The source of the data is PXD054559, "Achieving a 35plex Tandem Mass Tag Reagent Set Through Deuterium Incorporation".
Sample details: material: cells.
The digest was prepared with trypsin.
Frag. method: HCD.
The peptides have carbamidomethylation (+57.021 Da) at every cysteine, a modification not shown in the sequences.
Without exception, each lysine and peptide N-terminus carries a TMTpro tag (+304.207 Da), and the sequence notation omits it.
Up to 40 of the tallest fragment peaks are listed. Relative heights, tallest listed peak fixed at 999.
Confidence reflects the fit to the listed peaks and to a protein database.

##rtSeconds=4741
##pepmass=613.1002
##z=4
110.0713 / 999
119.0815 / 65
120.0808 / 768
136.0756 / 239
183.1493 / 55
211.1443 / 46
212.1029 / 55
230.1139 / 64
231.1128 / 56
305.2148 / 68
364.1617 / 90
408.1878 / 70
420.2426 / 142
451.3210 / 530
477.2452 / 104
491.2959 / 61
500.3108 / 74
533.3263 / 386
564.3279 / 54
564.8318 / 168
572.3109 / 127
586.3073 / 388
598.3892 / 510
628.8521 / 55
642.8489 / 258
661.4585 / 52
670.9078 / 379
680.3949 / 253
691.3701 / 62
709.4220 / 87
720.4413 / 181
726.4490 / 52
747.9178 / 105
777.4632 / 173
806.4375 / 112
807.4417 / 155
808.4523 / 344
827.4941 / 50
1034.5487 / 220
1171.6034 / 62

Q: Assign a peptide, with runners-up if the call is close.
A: DLFQPEHLPLQTQFK
ID confidence: confident, 99%
Lower-ranked matches: nothing close

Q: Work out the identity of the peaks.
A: 110.0713 imm(H), 120.0808 imm(F), 183.1493 int. LP-CO, 211.1443 int. LP, 212.1029 int. QT-H2O, 230.1139 int. QT, 305.2148 intact tag, 364.1617 int. PEH, 420.2426 b1, 451.3210 y1, 477.2452 int. PEHL, 533.3263 b2, 586.3073 b7 2+, 598.3892 y2, 642.8489 b8 2+, 680.3949 b3, 691.3701 b9 2+, 709.4220 y3-NH3, 726.4490 y3, 747.9178 b10 2+, 808.4523 b4, 827.4941 y4, 1034.5487 b6, 1171.6034 b7

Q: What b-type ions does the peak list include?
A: b1, b2, b3, b4, b6, b7, b8, b9 and b10.